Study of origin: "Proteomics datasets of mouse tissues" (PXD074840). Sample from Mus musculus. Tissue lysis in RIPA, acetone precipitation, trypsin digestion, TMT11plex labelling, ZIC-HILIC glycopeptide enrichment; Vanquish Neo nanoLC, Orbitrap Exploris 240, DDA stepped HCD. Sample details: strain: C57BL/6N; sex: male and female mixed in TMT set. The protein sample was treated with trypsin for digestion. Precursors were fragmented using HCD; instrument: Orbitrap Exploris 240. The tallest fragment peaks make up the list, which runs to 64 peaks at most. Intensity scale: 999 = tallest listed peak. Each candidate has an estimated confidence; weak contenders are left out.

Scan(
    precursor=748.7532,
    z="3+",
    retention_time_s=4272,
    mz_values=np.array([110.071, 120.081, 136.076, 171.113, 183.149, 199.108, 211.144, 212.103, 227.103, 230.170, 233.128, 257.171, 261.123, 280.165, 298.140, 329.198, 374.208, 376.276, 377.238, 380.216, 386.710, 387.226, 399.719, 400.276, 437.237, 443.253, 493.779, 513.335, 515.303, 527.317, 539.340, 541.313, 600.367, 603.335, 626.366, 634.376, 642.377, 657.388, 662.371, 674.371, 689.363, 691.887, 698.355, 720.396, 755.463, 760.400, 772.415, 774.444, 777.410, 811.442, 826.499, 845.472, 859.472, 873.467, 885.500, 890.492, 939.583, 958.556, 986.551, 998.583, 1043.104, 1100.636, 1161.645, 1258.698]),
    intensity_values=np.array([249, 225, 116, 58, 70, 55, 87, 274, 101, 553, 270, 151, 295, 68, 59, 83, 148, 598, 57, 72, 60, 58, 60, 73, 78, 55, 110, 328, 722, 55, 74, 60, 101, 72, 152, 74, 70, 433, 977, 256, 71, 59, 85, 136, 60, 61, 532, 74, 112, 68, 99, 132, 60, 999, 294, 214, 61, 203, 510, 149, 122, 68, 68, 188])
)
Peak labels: y1 +K[TMT6plex] at 376.276, y2 +H at 513.335, y2^2 at 257.171, y3 +S at 600.367, y4 +G at 657.388, y4^2 at 329.198, y5 +D at 772.415, y5^2 at 386.710, y6 +I at 885.500, y6^2 at 443.253, y7 +L at 998.583, y8 +Y at 1161.645, y9 +P at 1258.698, b2 +[TMT6plex]-GL at 400.276, b3 +D at 515.303, b4 +F at 662.371, b6 +PN at 873.467, b7 +L at 986.551, a4 at 634.376, a6 at 845.472, a7 at 958.556, internal LP-CO at 183.149, internal LP at 211.144, internal PN at 212.103, internal PY-CO at 233.128, internal PY at 261.123, internal LPY at 374.208, immonium H at 110.071, immonium F at 120.081, immonium Y at 136.076, cleaved tag at 230.170
What it could be:
1. [TMT6plex]-GLDFPNLPYLIDGSHK[TMT6plex] 99%
Chemical formula: C99[13C]8H164N22[15N]2O28 | Precursor mass error: +1.0 ppm | Specificity: one end was not made by the enzyme